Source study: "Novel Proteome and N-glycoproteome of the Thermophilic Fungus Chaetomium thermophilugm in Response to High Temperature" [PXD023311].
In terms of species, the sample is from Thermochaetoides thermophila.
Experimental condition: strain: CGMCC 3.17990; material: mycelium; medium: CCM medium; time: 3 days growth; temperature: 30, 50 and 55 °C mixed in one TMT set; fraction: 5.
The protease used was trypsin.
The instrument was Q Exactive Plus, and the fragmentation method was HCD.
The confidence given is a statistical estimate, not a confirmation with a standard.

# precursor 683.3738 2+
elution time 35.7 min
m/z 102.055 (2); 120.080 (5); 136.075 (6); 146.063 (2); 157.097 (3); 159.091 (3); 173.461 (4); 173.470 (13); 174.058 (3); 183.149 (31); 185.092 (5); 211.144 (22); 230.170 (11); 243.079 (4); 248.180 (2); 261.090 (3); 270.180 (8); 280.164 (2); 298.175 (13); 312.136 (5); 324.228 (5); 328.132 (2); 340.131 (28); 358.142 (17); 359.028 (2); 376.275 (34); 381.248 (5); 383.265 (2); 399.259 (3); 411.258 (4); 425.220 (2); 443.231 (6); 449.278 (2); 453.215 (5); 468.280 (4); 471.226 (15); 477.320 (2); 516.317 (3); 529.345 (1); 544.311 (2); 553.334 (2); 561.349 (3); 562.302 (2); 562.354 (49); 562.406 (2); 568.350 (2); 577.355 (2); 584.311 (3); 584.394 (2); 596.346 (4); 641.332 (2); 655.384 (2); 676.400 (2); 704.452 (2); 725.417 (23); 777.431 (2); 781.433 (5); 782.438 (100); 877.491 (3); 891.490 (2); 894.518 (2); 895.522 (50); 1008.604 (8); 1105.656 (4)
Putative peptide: [Acetyl]-MSPILGYWK[TMT6plex]
How sure: 0.99
Molecular formula: C63[13C]4H101N12[15N]O15S
Error: -2.6 ppm
Share of listed intensity explained: 83%
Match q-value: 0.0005
From protein: Glutathione S-transferase class-mu 26 kDa isozyme (P08515)
Fragment assignments:
m/z 102.055 (2) unassigned; 120.080 (5) unassigned; 136.075 (6) imm(Y); 146.063 (2) a1; 157.097 (3) internal-SP-CO; 159.091 (3) imm(W); 173.461 (4) unassigned; 173.470 (13) unassigned; 174.058 (3) b1; 183.149 (31) internal-PI-CO; 185.092 (5) internal-SP; 211.144 (22) internal-PI; 230.170 (11) intact tag; 243.079 (4) b2-H2O; 248.180 (2) unassigned; 261.090 (3) b2; 270.180 (8) unassigned; 280.164 (2) internal-SPI-H2O; 298.175 (13) internal-SPI; 312.136 (5) unassigned; 324.228 (5) internal-PIL; 328.132 (2) unassigned; 340.131 (28) b3-H2O; 358.142 (17) b3; 359.028 (2) unassigned; 376.275 (34) y1; 381.248 (5) internal-PILG; 383.265 (2) unassigned; 399.259 (3) unassigned; 411.258 (4) internal-SPIL; 425.220 (2) unassigned; 443.231 (6) a4; 449.278 (2) unassigned; 453.215 (5) b4-H2O; 468.280 (4) unassigned; 471.226 (15) b4; 477.320 (2) unassigned; 516.317 (3) unassigned; 529.345 (1) unassigned; 544.311 (2) internal-PILGY; 553.334 (2) y7++; 561.349 (3) unassigned; 562.302 (2) unassigned; 562.354 (49) y2; 562.406 (2) unassigned; 568.350 (2) unassigned; 577.355 (2) unassigned; 584.311 (3) b5; 584.394 (2) unassigned; 596.346 (4) unassigned; 641.332 (2) b6; 655.384 (2) unassigned; 676.400 (2) unassigned; 704.452 (2) unassigned; 725.417 (23) y3; 777.431 (2) unassigned; 781.433 (5) unassigned; 782.438 (100) y4; 877.491 (3) unassigned; 891.490 (2) unassigned; 894.518 (2) unassigned; 895.522 (50) y5; 1008.604 (8) y6; 1105.656 (4) y7